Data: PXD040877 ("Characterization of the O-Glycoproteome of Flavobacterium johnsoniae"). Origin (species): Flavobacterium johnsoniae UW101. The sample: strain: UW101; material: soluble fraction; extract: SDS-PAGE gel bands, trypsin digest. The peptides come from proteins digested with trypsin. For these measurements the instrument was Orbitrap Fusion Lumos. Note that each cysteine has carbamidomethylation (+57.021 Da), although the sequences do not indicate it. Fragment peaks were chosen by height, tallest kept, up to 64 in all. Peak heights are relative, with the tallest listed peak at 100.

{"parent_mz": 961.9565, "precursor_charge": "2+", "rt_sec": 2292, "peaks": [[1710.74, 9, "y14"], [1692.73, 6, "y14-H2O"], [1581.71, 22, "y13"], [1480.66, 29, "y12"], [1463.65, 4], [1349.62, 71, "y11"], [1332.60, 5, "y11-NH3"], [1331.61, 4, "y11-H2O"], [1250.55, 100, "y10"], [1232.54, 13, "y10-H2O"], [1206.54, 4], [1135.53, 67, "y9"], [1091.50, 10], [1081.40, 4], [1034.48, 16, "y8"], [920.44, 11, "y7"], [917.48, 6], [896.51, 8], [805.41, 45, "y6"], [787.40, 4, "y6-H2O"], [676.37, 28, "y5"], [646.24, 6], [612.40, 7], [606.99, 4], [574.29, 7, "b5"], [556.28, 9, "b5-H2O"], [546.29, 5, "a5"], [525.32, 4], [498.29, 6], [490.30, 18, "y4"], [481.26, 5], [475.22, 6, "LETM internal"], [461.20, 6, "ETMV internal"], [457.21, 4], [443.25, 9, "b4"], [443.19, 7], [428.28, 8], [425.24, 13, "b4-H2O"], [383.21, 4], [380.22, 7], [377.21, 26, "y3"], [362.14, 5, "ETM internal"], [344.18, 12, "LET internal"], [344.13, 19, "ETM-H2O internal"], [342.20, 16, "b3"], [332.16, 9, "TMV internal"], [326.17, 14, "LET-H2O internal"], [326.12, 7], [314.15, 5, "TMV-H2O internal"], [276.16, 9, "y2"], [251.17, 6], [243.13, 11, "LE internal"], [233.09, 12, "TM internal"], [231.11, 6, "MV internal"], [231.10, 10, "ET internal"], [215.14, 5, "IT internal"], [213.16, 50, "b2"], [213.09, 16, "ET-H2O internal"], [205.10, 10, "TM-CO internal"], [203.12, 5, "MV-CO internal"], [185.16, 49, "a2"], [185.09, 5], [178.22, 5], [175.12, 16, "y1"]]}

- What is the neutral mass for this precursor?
  From (m/z − 1.00728) × 2 we get 1921.898 Da.

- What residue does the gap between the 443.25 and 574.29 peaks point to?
  Taking the difference yields 131.04, in agreement with methionine (M), residue mass 131.04.

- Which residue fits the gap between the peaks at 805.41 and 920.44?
  Between the peaks lies a gap of 115.03, matching aspartate (D), for which the residue mass is 115.03.

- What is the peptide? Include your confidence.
  VLETMVDTNDEWITTR (prob. 99%)

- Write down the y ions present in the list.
  y1, y2, y3, y4, y5, y6, y7, y8, y9, y10, y11, y12, y13 and y14.

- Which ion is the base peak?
  The m/z 1250.55 peak is y10, meaning the last 10 residues (DTNDEWITTR), charge 1+.

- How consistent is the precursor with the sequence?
  We calculate m/z 961.9618, so the error is -5.6 ppm.